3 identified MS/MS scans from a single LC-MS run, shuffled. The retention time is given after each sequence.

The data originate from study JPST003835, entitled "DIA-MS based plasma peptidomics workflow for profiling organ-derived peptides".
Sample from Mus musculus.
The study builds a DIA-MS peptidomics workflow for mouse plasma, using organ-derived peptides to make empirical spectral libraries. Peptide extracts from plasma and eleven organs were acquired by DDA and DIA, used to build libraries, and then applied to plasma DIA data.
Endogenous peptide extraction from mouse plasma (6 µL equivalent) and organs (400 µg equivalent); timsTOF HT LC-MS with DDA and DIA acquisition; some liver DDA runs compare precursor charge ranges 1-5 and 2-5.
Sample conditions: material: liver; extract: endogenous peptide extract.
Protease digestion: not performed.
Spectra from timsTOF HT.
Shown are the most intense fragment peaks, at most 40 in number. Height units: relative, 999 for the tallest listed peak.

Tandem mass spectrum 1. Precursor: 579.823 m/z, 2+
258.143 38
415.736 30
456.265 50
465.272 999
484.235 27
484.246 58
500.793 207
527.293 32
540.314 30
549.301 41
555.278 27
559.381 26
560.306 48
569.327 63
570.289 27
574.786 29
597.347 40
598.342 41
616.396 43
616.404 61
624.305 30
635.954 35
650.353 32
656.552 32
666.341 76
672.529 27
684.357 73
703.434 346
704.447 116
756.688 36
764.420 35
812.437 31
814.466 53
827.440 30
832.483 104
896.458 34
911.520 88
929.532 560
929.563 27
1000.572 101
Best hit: ASAPESGLLSKV (secure)
Identified fragments: int SGL = 258.143 | y9-H2O 2+ = 456.265 | y9 2+ = 465.272 | y10 2+ = 500.793 | y5 = 559.381 | y6 = 616.404 | y7 = 703.434 | y8-H2O = 814.466 | y8 = 832.483 | y9-H2O = 911.520 | y9 = 929.532 | y10 = 1000.572
Retention time: 27.2 min

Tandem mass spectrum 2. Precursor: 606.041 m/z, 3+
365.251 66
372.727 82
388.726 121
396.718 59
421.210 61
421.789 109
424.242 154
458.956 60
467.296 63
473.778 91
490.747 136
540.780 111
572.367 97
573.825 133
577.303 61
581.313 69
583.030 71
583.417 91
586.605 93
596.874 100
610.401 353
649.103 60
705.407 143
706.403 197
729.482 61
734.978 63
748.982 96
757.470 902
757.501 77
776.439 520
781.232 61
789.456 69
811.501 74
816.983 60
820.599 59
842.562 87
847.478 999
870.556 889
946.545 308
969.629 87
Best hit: ALLRGVFIVAAKRTPFG (secure)
Identified fragments: y7 2+ = 388.726 | y4 = 421.210 | y8 2+ = 424.242 | y9 2+ = 473.778 | y5 = 577.303 | b6 = 610.401 | y6 = 705.407 | a7 = 729.482 | b14 2+ = 748.982 | b7 = 757.470 | y7 = 776.439 | a8 = 842.562 | y8 = 847.478 | b8 = 870.556 | y9 = 946.545 | b9 = 969.629
Retention time: 37.6 min

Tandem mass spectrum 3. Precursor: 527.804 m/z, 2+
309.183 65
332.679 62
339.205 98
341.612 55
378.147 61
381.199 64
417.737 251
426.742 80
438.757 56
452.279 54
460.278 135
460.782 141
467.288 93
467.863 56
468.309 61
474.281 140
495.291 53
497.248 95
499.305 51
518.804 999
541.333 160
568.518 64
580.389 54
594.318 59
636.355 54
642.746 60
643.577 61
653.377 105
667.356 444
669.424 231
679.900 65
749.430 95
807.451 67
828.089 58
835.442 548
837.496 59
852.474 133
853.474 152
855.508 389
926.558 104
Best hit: QAWKLGPALA (secure)
Identified fragments: int LGPA = 339.205 | b8-H2O 2+ = 417.737 | b8 2+ = 426.742 | b9-H2O 2+ = 474.281 | b4-NH3 = 497.248 | int AWKL = 499.305 | p-H2O 2+ = 518.804 | y6 = 541.333 | b6-NH3 = 667.356 | y7 = 669.424 | b8-NH3 = 835.442 | b8 = 852.474 | y8 = 855.508 | y9 = 926.558
Retention time: 32.1 min